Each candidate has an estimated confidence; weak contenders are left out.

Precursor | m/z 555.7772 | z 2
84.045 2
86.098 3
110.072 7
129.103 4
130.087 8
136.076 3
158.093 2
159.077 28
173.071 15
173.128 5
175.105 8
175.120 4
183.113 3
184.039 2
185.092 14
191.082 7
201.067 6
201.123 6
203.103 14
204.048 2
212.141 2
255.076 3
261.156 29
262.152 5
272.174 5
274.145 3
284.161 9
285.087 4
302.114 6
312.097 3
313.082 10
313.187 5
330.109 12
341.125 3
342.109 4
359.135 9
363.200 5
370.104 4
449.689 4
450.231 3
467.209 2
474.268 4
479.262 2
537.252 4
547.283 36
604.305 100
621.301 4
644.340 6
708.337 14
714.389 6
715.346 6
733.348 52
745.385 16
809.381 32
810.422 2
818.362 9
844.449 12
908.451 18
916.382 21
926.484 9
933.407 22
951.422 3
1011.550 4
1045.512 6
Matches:
1) TTVTSM(+15.99)TTPR 0.99
PTMs: oxidation on M6
Formula: C44H79N13O18S
Calculated monoisotopic mass: 1109.5387 Da
Precursor error: +1.1 ppm
Matched intensity: 25%
Protein match: Kelch-like protein 12 (KLHL12, Q53G59)
Position in protein: 501-510
Ion assignments:
- 175.120: y1
- 272.174: y2
- 474.268: y4
- 621.301: y5
- 708.337: y6
- 809.381: y7
- 908.451: y8
- 203.103: b2
- 158.093: y1-17
- 644.340: y6-64
- 745.385: y7-64
- 844.449: y8-64
- 185.092: b2-18
- 284.161: b3-18
- 175.105: a2

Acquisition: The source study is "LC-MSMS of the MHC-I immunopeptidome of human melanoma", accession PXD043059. The sample was prepared from Homo sapiens. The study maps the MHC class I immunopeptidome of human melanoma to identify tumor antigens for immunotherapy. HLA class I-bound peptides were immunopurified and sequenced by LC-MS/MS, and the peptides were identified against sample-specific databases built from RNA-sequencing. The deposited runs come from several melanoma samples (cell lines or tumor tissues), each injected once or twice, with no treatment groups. Sample details: extract: MHC class I immunoprecipitated peptides. Data were acquired on peptides that had not been treated with a protease. Data acquired on orbitrap.